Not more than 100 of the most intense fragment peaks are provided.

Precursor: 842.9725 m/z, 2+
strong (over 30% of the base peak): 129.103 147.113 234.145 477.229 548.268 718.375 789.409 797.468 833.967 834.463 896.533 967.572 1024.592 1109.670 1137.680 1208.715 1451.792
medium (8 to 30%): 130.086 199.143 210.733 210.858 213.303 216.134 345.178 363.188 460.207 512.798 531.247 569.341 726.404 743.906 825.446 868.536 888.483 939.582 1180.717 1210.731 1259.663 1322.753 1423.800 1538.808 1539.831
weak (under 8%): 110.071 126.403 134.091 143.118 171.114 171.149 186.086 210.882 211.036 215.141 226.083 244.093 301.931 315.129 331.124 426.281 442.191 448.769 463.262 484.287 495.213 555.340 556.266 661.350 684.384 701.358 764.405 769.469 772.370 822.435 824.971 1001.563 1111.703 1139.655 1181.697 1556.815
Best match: VVARSGNIVAGIANESK 99%
Mods: none; Formula: C71H125N23O24; Calculated monoisotopic mass: 1683.9268 Da; Mass error: +2.2 ppm; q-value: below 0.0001; Source protein: GMP synthase [glutamine-hydrolyzing] (Gmps, Q3THK7); Location: 166-182; Taxon: Mus musculus
Marked peaks: 234.145 (y2), 834.463 (precursor-17(2+)), 548.268 (y5), 896.533 (b9), 1137.680 (b12), 967.572 (b10), 1451.792 (b15), 1024.592 (b11), 1208.715 (b13), 789.409 (y8), 833.967 (precursor-18(2+)), 718.375 (y7), 477.229 (y4), 147.113 (y1), 129.103 (y1-18), 797.468 (b8), 1322.753 (b14), 363.188 (y3), 512.798 (b11(2+)), 345.178 (y3-18), 888.483 (y9), 1538.808 (b16), 726.404 (b15(2+)), 1180.717 (a13), 130.086 (y1-17), 868.536 (a9), 1423.800 (a15), 531.247 (y5-17), 199.143 (b2), 569.341 (b12(2+)), 460.207 (y4-17), 743.906 (y15(2+)), 216.134 (y2-18), 1259.663 (y13), 426.281 (b4), 661.350 (y6), 171.149 (a2), 244.093 (internal-NE), 769.469 (a8), 684.384 (b7), 448.769 (b9(2+)), 315.129 (internal-ANE), 484.287 (b10(2+)), 171.114 (internal-VA), 701.358 (y7-17), 1001.563 (y10), 186.086 (internal-AN), 226.083 (internal-NE-18), 331.124 (internal-NES), 143.118 (internal-VA-28)

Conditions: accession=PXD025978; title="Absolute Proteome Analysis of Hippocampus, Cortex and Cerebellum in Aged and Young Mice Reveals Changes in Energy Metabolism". The biological source of the sample is Mus musculus. Sample details: strain: C57BL/10J; extract: SDS lysate, MED FASP LysC and trypsin digest. The protein sample was treated with trypsin for digestion. Fragmentation was carried out by HCD, with Q Exactive HF as the instrument.